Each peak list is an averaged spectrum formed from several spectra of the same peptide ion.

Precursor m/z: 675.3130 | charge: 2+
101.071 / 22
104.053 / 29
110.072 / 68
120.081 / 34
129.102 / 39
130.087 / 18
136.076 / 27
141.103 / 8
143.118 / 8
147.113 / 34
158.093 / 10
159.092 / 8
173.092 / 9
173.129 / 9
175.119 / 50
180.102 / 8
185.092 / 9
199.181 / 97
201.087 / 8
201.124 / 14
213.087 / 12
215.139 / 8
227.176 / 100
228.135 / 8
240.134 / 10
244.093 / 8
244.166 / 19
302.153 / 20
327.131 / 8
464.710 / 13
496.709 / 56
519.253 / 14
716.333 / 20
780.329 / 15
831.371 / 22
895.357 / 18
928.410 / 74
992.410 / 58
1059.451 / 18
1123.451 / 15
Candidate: LLMPDNM(+15.99)SQER
Estimated probability: 99%
Calculated monoisotopic mass: 1348.6115 Da
Intensity explained: 64%
Protein match: Cysteine synthase B (cysM, P16703)
Protein positions: 89-99
Protein's organism: Escherichia coli
Labelled peaks: Imm-Q 101.071 | Imm-M 104.053 | y1-NH3 158.093 | y1 175.119 | internal-PD-CO 185.092 | a2 199.181 | internal-PD 213.087 | b2 227.176 | internal-PDN 327.131 | y8-CH4SO²⁺ 464.710 | y8²⁺ 496.709 | y4 519.253 | y6-CH4SO 716.333 | y6 780.329 | b7 831.371 | y7 895.357 | y8-CH4SO 928.410 | y8 992.410 | y9-CH4SO 1059.451 | y9 1123.451

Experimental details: The sample derives from Escherichia coli. The data were collected using HCD fragmentation.